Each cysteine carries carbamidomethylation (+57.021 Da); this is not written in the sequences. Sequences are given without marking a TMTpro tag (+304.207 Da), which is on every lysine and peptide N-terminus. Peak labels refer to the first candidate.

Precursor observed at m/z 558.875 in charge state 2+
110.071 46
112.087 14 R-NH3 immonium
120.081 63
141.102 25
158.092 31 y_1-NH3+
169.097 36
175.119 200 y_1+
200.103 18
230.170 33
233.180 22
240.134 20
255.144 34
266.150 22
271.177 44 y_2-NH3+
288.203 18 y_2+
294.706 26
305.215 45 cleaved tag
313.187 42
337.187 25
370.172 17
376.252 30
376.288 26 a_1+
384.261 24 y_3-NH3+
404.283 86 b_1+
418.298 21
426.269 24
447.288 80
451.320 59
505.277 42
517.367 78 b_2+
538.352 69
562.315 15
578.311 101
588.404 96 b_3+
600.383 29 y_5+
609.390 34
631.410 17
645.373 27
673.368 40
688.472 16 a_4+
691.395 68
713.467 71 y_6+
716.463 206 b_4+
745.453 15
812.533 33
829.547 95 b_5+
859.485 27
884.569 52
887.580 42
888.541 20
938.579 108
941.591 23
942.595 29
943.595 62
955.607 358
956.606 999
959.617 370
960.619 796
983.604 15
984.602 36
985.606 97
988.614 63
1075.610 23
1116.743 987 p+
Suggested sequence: VLAQLLR
Estimated confidence: firm
Runners-up: -
PTMs: only the fixed ones
Intensity explained: 33%
Cleavages seen: 6 of 6
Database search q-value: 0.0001
Residues whose order the peaks leave open: none

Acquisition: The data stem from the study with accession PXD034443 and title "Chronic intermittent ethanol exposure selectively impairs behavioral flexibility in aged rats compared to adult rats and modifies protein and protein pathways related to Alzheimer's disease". Biological source: Rattus norvegicus. The sample: material: hippocampus; time: aged (70 weeks old at start); tmt mix: ethanol gavage and water gavage rats; fraction: 3. The sample was digested using trypsin. The data come from Q Exactive HF.